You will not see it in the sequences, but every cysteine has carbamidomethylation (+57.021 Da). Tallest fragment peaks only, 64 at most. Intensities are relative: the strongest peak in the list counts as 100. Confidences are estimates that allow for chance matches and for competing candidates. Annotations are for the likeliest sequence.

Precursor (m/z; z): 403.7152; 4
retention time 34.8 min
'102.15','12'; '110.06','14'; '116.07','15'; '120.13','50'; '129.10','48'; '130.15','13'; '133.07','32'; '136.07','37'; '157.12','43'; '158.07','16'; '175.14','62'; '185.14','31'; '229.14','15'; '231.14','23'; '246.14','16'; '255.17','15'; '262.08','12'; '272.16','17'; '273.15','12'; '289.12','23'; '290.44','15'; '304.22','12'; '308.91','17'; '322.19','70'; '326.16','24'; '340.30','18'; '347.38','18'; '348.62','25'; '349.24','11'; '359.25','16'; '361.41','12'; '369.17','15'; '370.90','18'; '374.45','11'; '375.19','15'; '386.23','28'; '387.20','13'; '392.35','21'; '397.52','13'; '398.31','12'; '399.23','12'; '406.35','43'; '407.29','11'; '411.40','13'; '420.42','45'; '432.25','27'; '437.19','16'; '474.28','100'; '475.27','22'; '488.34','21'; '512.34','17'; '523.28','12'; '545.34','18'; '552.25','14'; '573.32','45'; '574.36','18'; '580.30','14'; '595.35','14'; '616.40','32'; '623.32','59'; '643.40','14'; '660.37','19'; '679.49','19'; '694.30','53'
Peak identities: 474.28: y4; 175.14: y1; 420.42: b8++; 573.32: y5; 157.12: y1-H2O; 386.23: y3-NH3; 289.12: y2; 475.27: y4 isotope; 679.49: b7; 660.37: y6; 545.34: y10++; 574.36: y5 isotope; 340.30: b7++; 272.16: y2-NH3; 255.17: b3-H2O; 580.30: b6; 110.06: H immonium; 523.28: b5
Peptide call: SGKHIGVCISVANNR - 99%
PTMs: only the fixed ones
Monoisotopic mass: 1610.8311 Da
Error: +0.4 ppm
Backbone bonds with an ion: 9 of 14
From protein: Heterogeneous nuclear ribonucleoprotein Q (Syncrip, Q7TMK9)
Location: 230-244
Precursor neutral mass: 1610.832 Da
Order taken from the database: S1-I5, A12-N13

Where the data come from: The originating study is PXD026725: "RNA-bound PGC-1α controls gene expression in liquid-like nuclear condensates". Origin (species): Mus musculus. The peptides come from proteins digested with trypsin. Expect fragment mass errors of up to 0.5 m/z.